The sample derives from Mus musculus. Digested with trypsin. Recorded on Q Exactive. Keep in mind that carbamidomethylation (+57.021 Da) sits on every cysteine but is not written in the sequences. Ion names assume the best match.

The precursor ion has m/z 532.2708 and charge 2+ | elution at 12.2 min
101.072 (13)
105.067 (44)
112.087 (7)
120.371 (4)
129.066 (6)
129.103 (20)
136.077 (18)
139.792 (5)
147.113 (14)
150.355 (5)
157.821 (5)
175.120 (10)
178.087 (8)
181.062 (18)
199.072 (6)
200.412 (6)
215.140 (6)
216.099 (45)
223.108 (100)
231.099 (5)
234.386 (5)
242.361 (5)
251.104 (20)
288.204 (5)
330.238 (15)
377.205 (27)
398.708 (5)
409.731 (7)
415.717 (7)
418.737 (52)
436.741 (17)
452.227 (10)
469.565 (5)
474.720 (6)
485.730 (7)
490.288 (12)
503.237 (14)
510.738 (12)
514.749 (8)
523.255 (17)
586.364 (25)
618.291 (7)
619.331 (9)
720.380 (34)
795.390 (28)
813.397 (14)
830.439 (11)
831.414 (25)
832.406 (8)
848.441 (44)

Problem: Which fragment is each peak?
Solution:
- 147.113: y1
- 377.205: y3
- 490.288: y4
- 619.331: y5
- 720.380: y6
- 848.441: y7
- 216.099: b2
- 129.103: y1-18
- 831.414: y7-17
- 415.717: y7-18^2
- 199.072: b2-17
- 101.072: immonium Q

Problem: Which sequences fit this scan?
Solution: SQQTEITEK - firm, 99%

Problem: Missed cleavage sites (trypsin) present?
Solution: No missed cleavages.

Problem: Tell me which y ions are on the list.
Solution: y1, y3, y4, y5, y6 and y7.

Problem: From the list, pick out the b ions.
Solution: b2.